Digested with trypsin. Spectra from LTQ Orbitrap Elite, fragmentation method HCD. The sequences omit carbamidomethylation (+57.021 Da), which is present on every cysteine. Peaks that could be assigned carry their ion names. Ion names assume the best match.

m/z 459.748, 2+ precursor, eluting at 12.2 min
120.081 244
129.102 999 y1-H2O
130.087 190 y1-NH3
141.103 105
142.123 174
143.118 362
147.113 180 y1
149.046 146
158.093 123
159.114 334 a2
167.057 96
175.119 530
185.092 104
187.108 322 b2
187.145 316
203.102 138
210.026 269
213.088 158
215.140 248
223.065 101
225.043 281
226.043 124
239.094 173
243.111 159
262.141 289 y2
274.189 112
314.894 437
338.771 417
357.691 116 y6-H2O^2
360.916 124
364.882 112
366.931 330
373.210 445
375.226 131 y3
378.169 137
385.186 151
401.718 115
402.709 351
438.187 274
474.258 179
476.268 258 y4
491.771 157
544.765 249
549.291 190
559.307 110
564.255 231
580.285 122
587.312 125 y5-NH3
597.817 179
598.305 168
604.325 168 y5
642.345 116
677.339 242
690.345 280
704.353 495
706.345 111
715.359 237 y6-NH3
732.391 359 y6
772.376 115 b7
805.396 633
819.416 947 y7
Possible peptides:
1. VSQQTLDK	high, 99%
PTMs: none
Chemical formula: C38H67N11O15
Calculated monoisotopic mass: 917.4818 Da
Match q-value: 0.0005